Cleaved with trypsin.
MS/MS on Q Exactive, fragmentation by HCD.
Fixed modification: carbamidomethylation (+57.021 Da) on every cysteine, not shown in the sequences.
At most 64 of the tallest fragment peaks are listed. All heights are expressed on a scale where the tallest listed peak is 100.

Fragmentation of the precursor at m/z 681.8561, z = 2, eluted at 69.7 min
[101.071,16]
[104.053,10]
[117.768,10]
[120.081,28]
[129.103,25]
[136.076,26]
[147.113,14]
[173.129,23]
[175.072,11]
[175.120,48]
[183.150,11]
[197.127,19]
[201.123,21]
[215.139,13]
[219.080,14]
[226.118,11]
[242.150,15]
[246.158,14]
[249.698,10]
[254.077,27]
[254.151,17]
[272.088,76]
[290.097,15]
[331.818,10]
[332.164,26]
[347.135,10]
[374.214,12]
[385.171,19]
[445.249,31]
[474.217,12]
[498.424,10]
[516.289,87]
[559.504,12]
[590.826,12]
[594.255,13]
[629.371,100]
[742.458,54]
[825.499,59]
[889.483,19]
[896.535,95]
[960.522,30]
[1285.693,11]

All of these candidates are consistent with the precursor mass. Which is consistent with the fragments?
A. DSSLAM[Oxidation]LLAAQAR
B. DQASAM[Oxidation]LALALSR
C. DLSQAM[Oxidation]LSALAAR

DSSLAM[Oxidation]LLAAQAR, choice A. Matched b and y ions stand at 11 for A, 1 for B and 2 for C.

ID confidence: 99%
Fragment matches: 629.371: y6+, 896.535: y9-CH4SO+, 516.289: y5+, 272.088: b3-H2O+, 742.458: y7+, 175.120: y1+, 445.249: y4+, 960.522: y9+, 332.164: int. LAM[Oxidation], 173.129: int. SL-CO, 201.123: int. SL, 889.483: y8+, 385.171: b4-H2O+, 101.071: imm(Q), 290.097: b3+, 219.080: int. AM[Oxidation], 246.158: y2+, 374.214: y3+, 474.217: b5+, 175.072: a2+, 104.053: imm(M)